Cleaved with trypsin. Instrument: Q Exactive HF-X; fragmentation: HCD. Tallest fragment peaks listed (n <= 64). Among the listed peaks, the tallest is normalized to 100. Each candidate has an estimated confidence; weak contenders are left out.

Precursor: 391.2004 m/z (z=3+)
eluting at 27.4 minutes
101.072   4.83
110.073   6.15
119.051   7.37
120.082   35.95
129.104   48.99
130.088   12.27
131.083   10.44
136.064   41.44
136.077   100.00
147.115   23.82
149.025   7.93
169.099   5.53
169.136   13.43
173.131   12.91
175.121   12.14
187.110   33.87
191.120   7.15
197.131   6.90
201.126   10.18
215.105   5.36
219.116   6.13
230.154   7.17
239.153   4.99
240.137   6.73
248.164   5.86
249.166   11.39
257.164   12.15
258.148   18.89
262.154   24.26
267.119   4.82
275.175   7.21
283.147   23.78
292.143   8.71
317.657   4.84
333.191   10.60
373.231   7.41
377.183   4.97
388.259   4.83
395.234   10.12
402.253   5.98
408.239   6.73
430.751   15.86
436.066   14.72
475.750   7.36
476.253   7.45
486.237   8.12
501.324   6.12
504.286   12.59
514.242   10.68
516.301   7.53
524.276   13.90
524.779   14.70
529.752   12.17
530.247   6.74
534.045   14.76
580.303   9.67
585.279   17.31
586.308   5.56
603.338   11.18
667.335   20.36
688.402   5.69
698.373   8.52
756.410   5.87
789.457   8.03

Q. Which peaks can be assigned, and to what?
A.
- 262.154: y2
- 258.148: b3
- 585.279: y5
- 173.131: a2
- 529.752: y10 2+
- 175.121: y1
- 514.242: y4
- 201.126: b2
- 698.373: y6
- 486.237: y9 2+
- 230.154: a3
- 240.137: b3-H2O
- 110.073: imm. H
- 377.183: y3

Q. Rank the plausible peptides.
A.
1. ISGSELAHDSR 99%

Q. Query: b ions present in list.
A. b2 and b3.

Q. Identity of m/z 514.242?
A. m/z 514.242 corresponds to y4, i.e. the last 4 residues (HDSR), charge 1+.